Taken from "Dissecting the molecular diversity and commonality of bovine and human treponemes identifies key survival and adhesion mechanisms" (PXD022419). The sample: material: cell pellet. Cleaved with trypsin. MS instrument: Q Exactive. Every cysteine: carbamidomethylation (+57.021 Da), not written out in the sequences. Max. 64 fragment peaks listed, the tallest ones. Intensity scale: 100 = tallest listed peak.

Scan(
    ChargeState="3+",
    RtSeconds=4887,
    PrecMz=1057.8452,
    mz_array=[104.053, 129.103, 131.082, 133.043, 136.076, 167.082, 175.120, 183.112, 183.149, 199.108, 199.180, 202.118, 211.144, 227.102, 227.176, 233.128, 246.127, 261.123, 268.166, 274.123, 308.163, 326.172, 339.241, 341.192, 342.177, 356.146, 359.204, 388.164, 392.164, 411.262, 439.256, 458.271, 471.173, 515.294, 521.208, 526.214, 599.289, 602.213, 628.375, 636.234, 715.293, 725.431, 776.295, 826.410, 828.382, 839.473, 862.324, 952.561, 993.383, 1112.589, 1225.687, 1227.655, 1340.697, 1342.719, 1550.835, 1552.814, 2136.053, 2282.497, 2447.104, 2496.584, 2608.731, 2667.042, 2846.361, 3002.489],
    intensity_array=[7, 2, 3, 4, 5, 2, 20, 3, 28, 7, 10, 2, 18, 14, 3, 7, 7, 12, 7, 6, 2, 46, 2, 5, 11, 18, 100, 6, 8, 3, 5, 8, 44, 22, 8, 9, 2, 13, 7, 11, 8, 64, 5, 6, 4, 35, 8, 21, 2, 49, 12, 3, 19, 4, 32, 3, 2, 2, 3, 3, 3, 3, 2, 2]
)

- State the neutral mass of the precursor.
  Computed: 3170.514 Da. Method: (m/z − 1.00728) × 3.

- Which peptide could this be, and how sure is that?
  1) ILPEEDMPYMEDGTPLDICLNPLGVPSR	99%

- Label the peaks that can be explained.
  - Imm-M, 104.053
- Imm-C(cam), 133.043
- Imm-Y, 136.076
- y1, 175.120
- LP-CO internal, 183.149
- TP internal, 199.108
- a2, 199.180
- LP internal, 211.144
- PE internal, 227.102
- b2, 227.176
- PY-CO internal, 233.128
- IC-CO internal, 246.127
- PY internal, 261.123
- PLG internal, 268.166
- IC internal, 274.123
- PLD internal, 326.172
- y3-H2O, 341.192
- y3-NH3, 342.177
- PEE internal, 356.146
- y3, 359.204
- CLN internal, 388.164
- MPY internal, 392.164
- PLDI internal, 439.256
- y4, 458.271
- PEED internal, 471.173
- y5, 515.294
- PYME internal, 521.208
- PLDIC internal, 599.289
- PEEDM internal, 602.213
- y6, 628.375
- PYMED internal, 636.234
- y7, 725.431
- b7, 828.382
- y8, 839.473
- y9, 952.561
- y10, 1112.589
- y11, 1225.687
- y12, 1340.697
- y14, 1550.835
- b21, 2447.104

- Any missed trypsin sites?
  Count: 0.